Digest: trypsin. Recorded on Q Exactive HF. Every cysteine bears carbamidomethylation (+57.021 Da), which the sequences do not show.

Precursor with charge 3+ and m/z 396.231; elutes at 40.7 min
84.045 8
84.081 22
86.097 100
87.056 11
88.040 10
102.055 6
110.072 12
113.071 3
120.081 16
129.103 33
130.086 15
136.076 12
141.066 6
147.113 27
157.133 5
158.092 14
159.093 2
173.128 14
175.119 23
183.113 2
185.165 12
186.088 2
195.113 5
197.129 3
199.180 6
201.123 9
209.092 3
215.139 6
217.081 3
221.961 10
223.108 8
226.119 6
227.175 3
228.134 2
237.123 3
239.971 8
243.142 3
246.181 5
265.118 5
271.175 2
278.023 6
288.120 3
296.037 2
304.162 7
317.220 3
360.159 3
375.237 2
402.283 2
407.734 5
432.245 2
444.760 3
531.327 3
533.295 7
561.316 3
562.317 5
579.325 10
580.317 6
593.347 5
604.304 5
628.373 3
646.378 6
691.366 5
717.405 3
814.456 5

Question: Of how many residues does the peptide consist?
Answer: 11 residues.

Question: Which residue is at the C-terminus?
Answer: K = lysine.

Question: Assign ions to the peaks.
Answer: 147.11 [y1], 246.18 [y2], 317.22 [y3], 432.25 [y4], 533.30 [y5], 646.38 [y6], 444.76 [y8++], 186.09 [b2], 129.10 [y1-H2O], 130.09 [y1-NH3], 628.37 [y6-H2O], 87.06 [a1], 158.09 [a2], 271.18 [a3], 288.12 [internal TDA], 84.08 [Imm-K-NH3], 86.10 [Imm-L/I], 88.04 [Imm-D]

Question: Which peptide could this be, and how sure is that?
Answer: NALNKLTDAVK [99%]

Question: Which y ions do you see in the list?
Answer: y1, y2, y3, y4, y5, y6 and y8.

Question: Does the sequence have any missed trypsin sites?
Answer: 1 skipped, after K5.

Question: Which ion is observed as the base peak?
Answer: m/z 86.097 represents Imm-L/I, namely the immonium ion of leucine or isoleucine.

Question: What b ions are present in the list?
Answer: b2.